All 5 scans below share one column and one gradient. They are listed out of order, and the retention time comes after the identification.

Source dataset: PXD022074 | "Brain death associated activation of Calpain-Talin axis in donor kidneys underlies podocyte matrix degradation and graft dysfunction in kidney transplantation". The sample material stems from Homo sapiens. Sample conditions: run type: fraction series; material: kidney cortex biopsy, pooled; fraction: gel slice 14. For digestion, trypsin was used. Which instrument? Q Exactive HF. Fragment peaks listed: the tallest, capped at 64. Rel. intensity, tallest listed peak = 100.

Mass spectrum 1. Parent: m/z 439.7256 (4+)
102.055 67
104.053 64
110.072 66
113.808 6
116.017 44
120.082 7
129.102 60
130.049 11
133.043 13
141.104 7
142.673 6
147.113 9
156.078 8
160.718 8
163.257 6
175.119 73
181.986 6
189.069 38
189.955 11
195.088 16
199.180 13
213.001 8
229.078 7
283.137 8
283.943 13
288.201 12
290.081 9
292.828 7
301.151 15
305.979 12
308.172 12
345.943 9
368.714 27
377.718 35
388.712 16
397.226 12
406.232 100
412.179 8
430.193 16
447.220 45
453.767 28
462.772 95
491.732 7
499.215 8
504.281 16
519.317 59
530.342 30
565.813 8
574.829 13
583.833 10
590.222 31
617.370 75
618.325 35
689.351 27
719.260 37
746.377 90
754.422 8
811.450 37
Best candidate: KGDEC(+57.02)ELLGHSKNIR (secure)
Fragment assignments:
immonium E 102.055
immonium H 110.072
immonium C(cam) 133.043
y1 175.119
internal GH 195.088
b3-H2O 283.137
y2 288.201
internal EC(+57.02) 290.081
b3 301.151
internal LGH 308.172
y6-H2O++ 368.714
y6++ 377.718
y7-H2O++ 397.226
y7++ 406.232
b4-H2O 412.179
b4 430.193
y8-H2O++ 453.767
y8++ 462.772
y9++ 519.317
y4 530.342
y10-H2O++ 574.829
y10++ 583.833
b5 590.222
y5 617.370
b6 719.260
y6 754.422
y7 811.450
Elution time: 26.8 minutes

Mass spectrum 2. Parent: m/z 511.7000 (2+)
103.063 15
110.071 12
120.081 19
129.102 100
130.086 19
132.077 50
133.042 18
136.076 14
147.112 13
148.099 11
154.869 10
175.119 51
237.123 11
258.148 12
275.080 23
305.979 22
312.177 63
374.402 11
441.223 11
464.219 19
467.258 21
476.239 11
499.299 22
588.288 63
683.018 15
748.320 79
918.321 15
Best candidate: NC(+57.02)C(+57.02)FEHR (secure)
Fragment assignments:
immonium H 110.071
immonium F 120.081
immonium C(cam) 133.042
y1 175.119
b2 275.080
y2 312.177
y3 441.223
y4 588.288
y5 748.320
Elution time: 21.5 minutes

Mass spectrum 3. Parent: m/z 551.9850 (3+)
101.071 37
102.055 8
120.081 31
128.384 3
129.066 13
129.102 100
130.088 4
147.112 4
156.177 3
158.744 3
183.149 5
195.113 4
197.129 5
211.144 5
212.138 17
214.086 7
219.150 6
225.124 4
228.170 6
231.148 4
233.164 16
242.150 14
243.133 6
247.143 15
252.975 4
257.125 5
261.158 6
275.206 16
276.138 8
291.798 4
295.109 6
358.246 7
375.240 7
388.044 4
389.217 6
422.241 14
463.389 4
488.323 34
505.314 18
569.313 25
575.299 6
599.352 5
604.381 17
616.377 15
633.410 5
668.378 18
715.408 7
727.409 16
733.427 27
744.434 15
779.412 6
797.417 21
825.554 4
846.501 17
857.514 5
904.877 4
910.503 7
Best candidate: KVFLQQLEVFM(+15.99)KK (secure)
Fragment assignments:
immonium Q 101.071
immonium E 102.055
immonium F 120.081
y1-H2O 129.102
y1-NH3 130.088
y1 147.112
b2-NH3 211.144
b2 228.170
y2 275.206
y3-CH4SO 358.246
b3 375.240
internal FLQ 389.217
y3 422.241
b4 488.323
y4-CH4SO 505.314
y4 569.313
y9-NH3++ 575.299
b5-NH3 599.352
y5-CH4SO 604.381
b5 616.377
y5 668.378
b6-NH3 727.409
b6 744.434
y6-H2O 779.412
y6 797.417
y7-CH4SO 846.501
b7 857.514
y7 910.503
Elution time: 46.2 minutes

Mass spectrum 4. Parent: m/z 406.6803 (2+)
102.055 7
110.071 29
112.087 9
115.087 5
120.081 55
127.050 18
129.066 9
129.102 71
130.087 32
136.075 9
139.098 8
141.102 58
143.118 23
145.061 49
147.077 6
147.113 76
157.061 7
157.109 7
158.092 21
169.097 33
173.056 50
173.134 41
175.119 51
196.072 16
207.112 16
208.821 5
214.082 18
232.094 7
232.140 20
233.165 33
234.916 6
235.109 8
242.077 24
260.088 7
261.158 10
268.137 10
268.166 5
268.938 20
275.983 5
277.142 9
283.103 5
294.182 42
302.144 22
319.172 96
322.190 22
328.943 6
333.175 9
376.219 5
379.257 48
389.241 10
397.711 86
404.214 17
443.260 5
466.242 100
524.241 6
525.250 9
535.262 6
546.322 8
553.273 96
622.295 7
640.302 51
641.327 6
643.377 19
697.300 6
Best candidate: DGSSFSGR (secure)
Fragment assignments:
immonium R-NH3 112.087
immonium F 120.081
a2 145.061
y1-H2O 157.109
y1-NH3 158.092
b2 173.056
y1 175.119
internal SF-CO 207.112
a3 232.094
y2 232.140
internal SF 235.109
b3-H2O 242.077
b3 260.088
y5-H2O++ 268.137
y5++ 277.142
y3-NH3 302.144
y3 319.172
y4 466.242
y5-H2O 535.262
y5 553.273
y6-H2O 622.295
y6 640.302
Elution time: 23.1 minutes

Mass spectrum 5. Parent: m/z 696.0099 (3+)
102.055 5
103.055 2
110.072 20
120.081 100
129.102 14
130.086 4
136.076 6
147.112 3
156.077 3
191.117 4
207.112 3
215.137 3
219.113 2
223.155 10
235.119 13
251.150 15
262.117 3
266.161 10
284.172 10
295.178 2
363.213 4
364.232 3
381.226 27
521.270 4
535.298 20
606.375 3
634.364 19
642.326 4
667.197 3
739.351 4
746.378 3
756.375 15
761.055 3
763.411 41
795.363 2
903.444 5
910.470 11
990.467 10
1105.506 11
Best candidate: HLLNGVEFADSFNFNPHK (secure)
Fragment assignments:
immonium E 102.055
immonium H 110.072
immonium F 120.081
y1-H2O 129.102
y1-NH3 130.086
y1 147.112
y3++ 191.117
internal FA 219.113
a2 223.155
internal PH 235.119
b2 251.150
internal FN 262.117
y2-H2O 266.161
y2 284.172
y3-H2O 363.213
b3 364.232
y3 381.226
b5 535.298
b6 634.364
y5 642.326
y6-NH3 739.351
b7-NH3 746.378
y6 756.375
b7 763.411
y7 903.444
b8 910.470
y8 990.467
y9 1105.506
Elution time: 54.5 minutes